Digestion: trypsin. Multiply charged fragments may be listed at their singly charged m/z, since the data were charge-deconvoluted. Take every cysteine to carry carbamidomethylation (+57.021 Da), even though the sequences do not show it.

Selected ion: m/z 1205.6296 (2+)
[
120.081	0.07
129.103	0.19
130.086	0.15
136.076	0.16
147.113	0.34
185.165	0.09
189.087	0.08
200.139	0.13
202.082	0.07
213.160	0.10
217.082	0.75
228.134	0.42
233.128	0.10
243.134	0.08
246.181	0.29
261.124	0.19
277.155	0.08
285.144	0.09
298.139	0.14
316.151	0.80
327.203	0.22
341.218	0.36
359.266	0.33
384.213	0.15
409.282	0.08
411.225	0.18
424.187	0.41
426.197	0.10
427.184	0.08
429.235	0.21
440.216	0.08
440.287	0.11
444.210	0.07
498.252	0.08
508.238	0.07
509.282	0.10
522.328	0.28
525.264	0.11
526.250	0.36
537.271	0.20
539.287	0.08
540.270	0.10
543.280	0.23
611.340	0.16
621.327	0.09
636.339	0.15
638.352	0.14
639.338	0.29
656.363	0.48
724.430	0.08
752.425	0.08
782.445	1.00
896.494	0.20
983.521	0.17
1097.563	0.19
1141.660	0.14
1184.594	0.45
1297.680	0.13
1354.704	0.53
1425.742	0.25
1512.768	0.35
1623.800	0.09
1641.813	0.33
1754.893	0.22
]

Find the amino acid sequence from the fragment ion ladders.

A neutral mass of 2409.245 Da follows from the precursor at m/z 1205.6296 with charge 2+.

We read the y series from the C-terminus, starting from water plus a proton (19.018):
y1 147.113: +128.095 = K
y2 246.181: +99.068 = V
y3 359.266: +113.085 = L/I
y4 522.328: +163.062 = Y
y6 782.445: +260.117 = a gap (could be L/I + M(+15.99), or P + Y, in either order)
y7 896.494: +114.049 = N
y8 983.521: +87.027 = S
y9 1097.563: +114.042 = N
y10 1184.594: +87.031 = S
y11 1297.680: +113.086 = L/I
y12 1354.704: +57.024 = G
y13 1425.742: +71.038 = A
y14 1512.768: +87.026 = S
y15 1641.813: +129.045 = E
y16 1754.893: +113.080 = L/I
From: last y ion; to: whole peptide (MH+); difference: 655.36 = an open gap

The b ions, taken from the N-terminus, build up from a proton (1.007):
b2 217.082: +216.075 = a gap (could be D + T, or E + S, in either order)
b3 316.151: +99.069 = V
b4 429.235: +113.084 = L/I
b5 543.280: +114.045 = N
b6 656.363: +113.083 = L/I

Combined: <gap 216.075>VLNLLESAGLSNSN<gap 260.117>YLVK. These steps give only the mass of each gap. L = Leu or Ile.

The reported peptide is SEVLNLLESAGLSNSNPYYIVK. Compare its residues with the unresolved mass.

SE weighs 216.075, for the gap of 216.075.
PY weighs 260.116, for the gap of 260.117.
Peptide mass: 2409.243 Da (calculated).

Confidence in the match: high
Matched peaks: 782.45 y6, 316.15 b3, 217.08 b2, 1354.70 y12, 656.36 b6, 1184.59 y10, 228.13 internal LN, 424.19 internal PYY, 341.22 internal LNL, 526.25 b5-NH3, 1512.77 y14, 147.11 y1, 1641.81 y15, 359.27 y3, 639.34 b6-NH3, 246.18 y2, 522.33 y4, 1425.74 y13, 543.28 b5, 1754.89 y16, 327.20 internal VLN, 429.24 b4, 896.49 y7, 537.27 internal PYYI, 129.10 y1-H2O, 261.12 internal PY, 1097.56 y9, 411.23 b4-H2O, 983.52 y8, 136.08 imm(Y), 636.34 internal PYYIV, 130.09 y1-NH3, 638.35 b6-H2O, 298.14 b3-H2O, 200.14 internal LN-CO, 1297.68 y11, 525.26 b5-H2O, 440.29 internal VLNL, 213.16 internal VL, 233.13 internal PY-CO, 185.17 internal VL-CO, 1623.80 y15-H2O, 277.16 internal YI, 189.09 a2, 539.29 internal YYIV, 752.43 b7-NH3, 440.22 internal YYI, 243.13 internal LE, 202.08 internal SN